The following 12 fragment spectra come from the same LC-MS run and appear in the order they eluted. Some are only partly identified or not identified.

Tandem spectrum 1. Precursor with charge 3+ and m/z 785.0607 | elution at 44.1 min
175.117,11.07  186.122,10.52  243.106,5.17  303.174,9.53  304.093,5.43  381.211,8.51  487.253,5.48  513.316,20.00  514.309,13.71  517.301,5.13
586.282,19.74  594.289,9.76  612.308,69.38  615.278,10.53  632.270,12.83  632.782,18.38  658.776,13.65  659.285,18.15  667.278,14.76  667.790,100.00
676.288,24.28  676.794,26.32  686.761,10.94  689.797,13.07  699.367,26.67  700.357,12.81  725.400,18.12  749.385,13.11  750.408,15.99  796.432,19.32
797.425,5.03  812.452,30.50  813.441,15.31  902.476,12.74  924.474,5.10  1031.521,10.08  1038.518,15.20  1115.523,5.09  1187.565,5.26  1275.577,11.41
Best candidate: KDDGGIIIC(pam)EAQNQALPSGHSK picked at isotope +1, probable
Share of listed intensity explained: 32% | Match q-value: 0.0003 | Taxon: Homo sapiens | Observed mass: 2352.160 Da (M+1 peak) | Residues whose order the peaks leave open: K1-I6, C9-E10, A11-Q12, P17-K22
Fragment assignments: y6+ (612.31) | y7+ (725.40) | y8+ (796.43) | y9+ (924.47) | y10+ (1038.52) | b6+ (586.28) | b7+ (699.37) | b8+ (812.45) | b10+ (1115.52) | y6-H2O+ (594.29)

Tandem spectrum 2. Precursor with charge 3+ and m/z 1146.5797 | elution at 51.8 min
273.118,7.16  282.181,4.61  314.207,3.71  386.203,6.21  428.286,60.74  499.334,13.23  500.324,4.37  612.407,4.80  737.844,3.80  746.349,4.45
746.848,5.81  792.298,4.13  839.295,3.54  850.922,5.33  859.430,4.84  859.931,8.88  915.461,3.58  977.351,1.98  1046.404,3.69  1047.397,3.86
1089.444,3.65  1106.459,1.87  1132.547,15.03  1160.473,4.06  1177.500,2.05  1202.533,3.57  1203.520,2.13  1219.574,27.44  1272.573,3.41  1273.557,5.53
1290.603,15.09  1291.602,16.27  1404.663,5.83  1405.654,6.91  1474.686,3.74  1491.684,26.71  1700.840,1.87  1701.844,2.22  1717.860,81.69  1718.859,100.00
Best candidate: no confident match
Observed mass: 3436.717 Da

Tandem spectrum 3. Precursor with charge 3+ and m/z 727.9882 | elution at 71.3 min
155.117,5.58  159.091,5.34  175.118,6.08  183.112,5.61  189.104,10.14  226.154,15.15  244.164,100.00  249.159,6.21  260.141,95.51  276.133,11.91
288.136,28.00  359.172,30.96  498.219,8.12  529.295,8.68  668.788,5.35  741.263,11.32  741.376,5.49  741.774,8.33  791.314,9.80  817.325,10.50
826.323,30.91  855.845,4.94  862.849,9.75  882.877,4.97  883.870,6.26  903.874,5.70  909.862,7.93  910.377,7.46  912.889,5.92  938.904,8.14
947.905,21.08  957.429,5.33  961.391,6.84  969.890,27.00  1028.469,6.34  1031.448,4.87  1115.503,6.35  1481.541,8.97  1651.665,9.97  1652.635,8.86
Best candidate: C(pam)IAVGESDGSIWNPDGIDPK with a potassium ion in place of a proton (+37.956 Da) (unlocalised), uncertain
Observed mass: 2180.943 Da
Fragment assignments: y2+ (244.16) | y5+ (529.30) | y7+ (741.38) | y16++ (862.85) | y18++ (947.91) | b2+ (288.14) | b3+ (359.17) | y2-H2O+ (226.15) | y17-NH3++ (903.87) | y18-H2O++ (938.90) | a2+ (260.14) | int(PDGID) (498.22) | imm W (159.09)

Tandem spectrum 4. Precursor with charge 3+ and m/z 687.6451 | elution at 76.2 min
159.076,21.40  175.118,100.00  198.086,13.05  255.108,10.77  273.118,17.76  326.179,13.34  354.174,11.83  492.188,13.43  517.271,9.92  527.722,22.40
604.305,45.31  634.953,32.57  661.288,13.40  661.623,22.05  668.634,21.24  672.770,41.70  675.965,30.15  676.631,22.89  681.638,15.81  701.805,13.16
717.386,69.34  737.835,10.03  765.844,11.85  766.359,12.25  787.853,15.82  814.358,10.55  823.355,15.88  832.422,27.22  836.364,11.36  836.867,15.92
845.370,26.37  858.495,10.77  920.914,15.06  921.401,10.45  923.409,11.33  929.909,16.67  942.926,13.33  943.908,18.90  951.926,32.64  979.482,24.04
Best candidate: no confident match
Observed mass: 2059.913 Da

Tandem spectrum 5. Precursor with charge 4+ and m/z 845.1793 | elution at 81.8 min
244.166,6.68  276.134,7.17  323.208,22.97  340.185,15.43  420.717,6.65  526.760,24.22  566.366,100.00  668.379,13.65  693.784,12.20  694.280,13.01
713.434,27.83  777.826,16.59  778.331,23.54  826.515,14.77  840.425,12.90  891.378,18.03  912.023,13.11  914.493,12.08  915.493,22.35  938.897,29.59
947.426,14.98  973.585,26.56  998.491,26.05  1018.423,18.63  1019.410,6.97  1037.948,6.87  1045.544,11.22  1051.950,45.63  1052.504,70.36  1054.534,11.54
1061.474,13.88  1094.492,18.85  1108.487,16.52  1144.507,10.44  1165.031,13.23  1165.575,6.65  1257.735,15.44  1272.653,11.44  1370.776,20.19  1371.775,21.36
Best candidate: SC(pam)DKTHTC(pam)PPC(pam)PAPELLGGPSVFLFPPKPK picked at isotope +1, probable
Share of listed intensity explained: 50% | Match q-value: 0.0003 | Observed mass: 3376.688 Da (M+1 peak) | Residues whose order the peaks leave open: S1-C11, P12-A13, P14-L16, G18-V22, P26-K28, P29-K30
Fragment assignments: y2+ (244.17) | y5+ (566.37) | y6+ (713.43) | y7+ (826.52) | y8+ (973.59) | y13+ (1370.78) | y17++ (912.02) | b11++ (693.78) | b13++ (777.83) | b16++ (947.43) | b16-NH3++ (938.90) | b21-NH3++ (1144.51) | precursor-H2O++++ (840.43) | int(PPK) (323.21) | int(PEL) (340.19) | b11++ M+1 (694.28) | b13++ M+1 (778.33) | y13+ M+1 (1371.78)

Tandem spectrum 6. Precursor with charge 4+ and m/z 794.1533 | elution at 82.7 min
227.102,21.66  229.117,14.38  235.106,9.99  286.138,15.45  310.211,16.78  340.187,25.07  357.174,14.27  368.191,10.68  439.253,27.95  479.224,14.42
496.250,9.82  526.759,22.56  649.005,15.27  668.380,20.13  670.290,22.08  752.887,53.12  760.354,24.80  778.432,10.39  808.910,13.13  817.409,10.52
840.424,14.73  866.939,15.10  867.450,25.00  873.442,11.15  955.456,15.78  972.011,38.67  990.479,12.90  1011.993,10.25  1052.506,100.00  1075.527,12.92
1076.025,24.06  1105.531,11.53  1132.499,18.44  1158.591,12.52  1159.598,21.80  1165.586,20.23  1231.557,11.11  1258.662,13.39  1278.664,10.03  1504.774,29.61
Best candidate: YASIC(pam)QQN(-nh3)GIVPIVEPEILPDGDHDLKR, outside chance / YASIC(pam)Q(-nh3)QNGIVPIVEPEILPDGDHDLKR, outside chance / YASIC(pam)QQ(-nh3)NGIVPIVEPEILPDGDHDLKR, outside chance
Too few site-determining ions to place the modification firmly.
Observed mass: 3172.584 Da
Fragment assignments, taking the likeliest candidate: y5+ (668.38) | y7+ (840.42) | y8+ (955.46) | y9+ (1052.51) | y9++ (526.76) | y10+ (1165.59) | y11+ (1278.66) | y13+ (1504.77) | y13++ (752.89) | y14++ (817.41) | y15++ (866.94) | y17++ (972.01) | b2+ (235.11) | b10+ (1132.50) | b11+ (1231.56) | int(EP) (227.10) | int(VE) (229.12) | int(IVP) (310.21) | int(PEI) (340.19) | int(PIVE) (439.25)

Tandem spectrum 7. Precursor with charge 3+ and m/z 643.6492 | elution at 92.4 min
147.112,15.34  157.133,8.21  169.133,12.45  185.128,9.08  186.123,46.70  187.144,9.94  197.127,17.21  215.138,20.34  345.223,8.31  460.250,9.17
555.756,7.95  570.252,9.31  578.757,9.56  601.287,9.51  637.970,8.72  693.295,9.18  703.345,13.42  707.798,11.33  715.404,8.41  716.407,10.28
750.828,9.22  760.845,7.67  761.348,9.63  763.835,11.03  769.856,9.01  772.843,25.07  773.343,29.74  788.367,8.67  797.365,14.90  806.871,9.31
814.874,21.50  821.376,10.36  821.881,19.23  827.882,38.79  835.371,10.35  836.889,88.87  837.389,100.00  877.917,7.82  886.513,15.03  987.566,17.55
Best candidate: not identified
Observed mass: 1927.926 Da

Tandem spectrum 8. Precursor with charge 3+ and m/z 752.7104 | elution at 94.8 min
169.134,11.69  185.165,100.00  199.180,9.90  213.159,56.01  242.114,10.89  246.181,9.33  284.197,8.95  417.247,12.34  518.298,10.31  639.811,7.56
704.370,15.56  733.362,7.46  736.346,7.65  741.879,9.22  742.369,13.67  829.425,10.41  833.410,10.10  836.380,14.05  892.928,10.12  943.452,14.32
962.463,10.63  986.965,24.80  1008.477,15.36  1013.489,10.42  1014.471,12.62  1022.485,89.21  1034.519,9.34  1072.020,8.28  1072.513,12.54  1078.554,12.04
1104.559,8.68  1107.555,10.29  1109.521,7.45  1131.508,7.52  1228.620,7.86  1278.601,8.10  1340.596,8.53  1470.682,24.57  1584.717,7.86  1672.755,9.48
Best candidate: unidentified
Observed mass: 2255.109 Da

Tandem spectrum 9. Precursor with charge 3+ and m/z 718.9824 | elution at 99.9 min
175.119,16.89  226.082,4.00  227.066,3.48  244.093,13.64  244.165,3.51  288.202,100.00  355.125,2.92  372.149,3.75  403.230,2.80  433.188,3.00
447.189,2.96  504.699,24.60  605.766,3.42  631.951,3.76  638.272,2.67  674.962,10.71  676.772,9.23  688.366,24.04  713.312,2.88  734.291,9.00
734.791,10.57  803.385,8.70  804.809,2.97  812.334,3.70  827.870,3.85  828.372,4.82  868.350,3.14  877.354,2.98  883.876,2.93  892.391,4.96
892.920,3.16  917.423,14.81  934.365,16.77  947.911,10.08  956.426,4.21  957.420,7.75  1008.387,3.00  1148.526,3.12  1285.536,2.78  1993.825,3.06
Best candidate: DQQEAALVDMVNDGVEDLR plus a calcium ion in place of two protons (+37.947 Da), site not determined, probable
Taxon: Homo sapiens | Observed mass: 2153.925 Da
Fragment assignments: y1+ (175.12) | y2+ (288.20) | y3+ (403.23) | y6+ (688.37) | y7+ (803.39) | y8+ (917.42) | y16++ (892.39) | y17++ (956.43) | b2+ (244.09) | b3+ (372.15) | b9+ (1008.39) | y16-NH3++ (883.88) | y17-NH3++ (947.91) | b2-H2O+ (226.08) | b2-NH3+ (227.07) | b3-NH3+ (355.13) | precursor-NH3+++ (713.31)

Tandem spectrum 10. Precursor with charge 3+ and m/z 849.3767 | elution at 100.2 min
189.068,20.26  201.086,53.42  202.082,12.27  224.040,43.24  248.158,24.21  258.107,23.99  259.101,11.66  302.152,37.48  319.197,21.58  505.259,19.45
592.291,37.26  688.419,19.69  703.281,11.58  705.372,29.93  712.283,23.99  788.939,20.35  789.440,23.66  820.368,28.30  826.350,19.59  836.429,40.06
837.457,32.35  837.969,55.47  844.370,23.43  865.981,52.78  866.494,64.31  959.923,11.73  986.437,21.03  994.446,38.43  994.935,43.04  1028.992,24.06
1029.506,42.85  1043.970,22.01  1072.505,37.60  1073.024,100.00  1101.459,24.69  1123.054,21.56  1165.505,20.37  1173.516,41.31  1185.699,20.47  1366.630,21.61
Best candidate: AEGSDVANAVLDGADC(pam)IMLSGETAK with a potassium ion in place of a proton (+37.956 Da) (unlocalised), uncertain
Observed mass: 2545.108 Da
Fragment assignments: y3+ (319.20) | y5+ (505.26) | y6+ (592.29) | y7+ (705.37) | y13+ (1366.63) | y19++ (994.45) | y20++ (1043.97) | y23++ (1173.52) | b2+ (201.09) | b3+ (258.11)

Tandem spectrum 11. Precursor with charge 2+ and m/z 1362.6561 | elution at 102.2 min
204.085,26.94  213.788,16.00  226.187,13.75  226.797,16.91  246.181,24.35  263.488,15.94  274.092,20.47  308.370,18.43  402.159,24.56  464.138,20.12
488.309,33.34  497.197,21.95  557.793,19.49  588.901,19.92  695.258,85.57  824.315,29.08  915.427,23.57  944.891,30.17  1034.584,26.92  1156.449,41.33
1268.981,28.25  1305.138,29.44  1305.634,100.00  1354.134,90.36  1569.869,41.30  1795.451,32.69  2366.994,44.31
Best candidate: DATNVGDEGGFAPNILENSEALELVK + a sodium ion in place of a proton (+21.982 Da) (site open), uncertain
Observed mass: 2723.298 Da
Fragment assignments: y2+ (246.18) | y4+ (488.31) | y25++ (1305.14) | b4+ (402.16) | b7+ (695.26) | b12+ (1156.45) | precursor-NH3++ (1354.13)

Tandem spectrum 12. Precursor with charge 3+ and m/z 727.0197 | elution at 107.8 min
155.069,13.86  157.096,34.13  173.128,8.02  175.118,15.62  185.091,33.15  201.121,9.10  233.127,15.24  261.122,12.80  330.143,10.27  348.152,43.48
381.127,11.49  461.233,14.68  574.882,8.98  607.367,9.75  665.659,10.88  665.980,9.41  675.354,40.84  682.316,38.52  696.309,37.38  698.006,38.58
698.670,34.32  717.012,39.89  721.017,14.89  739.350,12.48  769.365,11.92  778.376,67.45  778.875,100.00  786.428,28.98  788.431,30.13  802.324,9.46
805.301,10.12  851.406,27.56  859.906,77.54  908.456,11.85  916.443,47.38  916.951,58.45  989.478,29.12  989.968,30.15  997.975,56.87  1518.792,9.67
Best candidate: SPYLYPLYGLGELPQGFAR with a calcium ion in place of two protons (+37.947 Da); the site is not settled, uncertain
Observed mass: 2178.037 Da
Fragment assignments: y1+ (175.12) | y6+ (675.35) | y7+ (788.43) | y14++ (778.38) | y15++ (859.91) | y16++ (916.44) | y17++ (997.98) | y17+++ (665.66) | y18+++ (698.01) | b2+ (185.09) | b3+ (348.15) | b4+ (461.23) | y14-H2O++ (769.37) | y15-NH3++ (851.41) | y17-NH3++ (989.48) | b3-H2O+ (330.14) | a2+ (157.10) | precursor-H2O+++ (721.02) | int(PY-CO) (233.13) | int(PY) (261.12) | y14++ M+1 (778.88) | y16++ M+1 (916.95)

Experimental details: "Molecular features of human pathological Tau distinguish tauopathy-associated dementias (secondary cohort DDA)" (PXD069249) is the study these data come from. The sample under study is from Homo sapiens. Brain homogenised, sarkosyl-insoluble fraction isolated, FASP digestion with trypsin, C18 desalting; nanoLC (120 min gradient, C18) on Q Exactive, label-free DDA with HCD. Proteolytic enzyme: trypsin. MS instrument: Q Exactive HF | fragmentation: HCD.